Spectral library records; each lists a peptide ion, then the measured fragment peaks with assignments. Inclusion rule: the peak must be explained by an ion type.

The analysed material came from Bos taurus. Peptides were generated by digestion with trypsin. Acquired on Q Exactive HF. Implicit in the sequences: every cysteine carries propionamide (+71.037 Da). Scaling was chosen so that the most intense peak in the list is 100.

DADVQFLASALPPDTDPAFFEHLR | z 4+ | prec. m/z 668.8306
187.072 11 b2
230.113 7 int(ASA)
288.203 7 y2
302.098 19 b3
401.165 6 b4
424.723 11 y6++
425.260 7 y3
429.164 17 int(PDTD)
508.768 10 y8++
509.270 10 y8++ 13C
514.586 19 y13+++
526.214 47 int(PPDTD)
554.307 8 y4
676.289 11 b6
701.369 17 y5
722.848 21 y12++
771.373 100 y13++
789.381 11 b7
848.444 21 y6
860.411 7 b8
929.449 11 b9-H2O
1016.531 59 y8
Conf.: confident, 99%

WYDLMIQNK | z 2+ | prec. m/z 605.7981
84.045 15 Q-NH3 immonium
84.081 26 K-NH3 immonium
86.097 100 L/I immonium
101.071 16 Q immonium
104.053 7 M immonium
129.102 50 y1-H2O
130.086 11 y1-NH3
136.076 17 Y immonium
147.112 21 y1
159.091 59 W immonium
244.128 8 y2-NH3
261.155 17 y2
322.154 42 a2
360.157 11 int(DLM)
371.202 11 y3-H2O
372.189 16 y3-NH3
389.213 12 y3
465.181 8 b3
502.301 18 y4
633.340 14 y5
746.421 14 y6
861.450 30 y7
1024.502 11 y8
Conf.: confident, 99%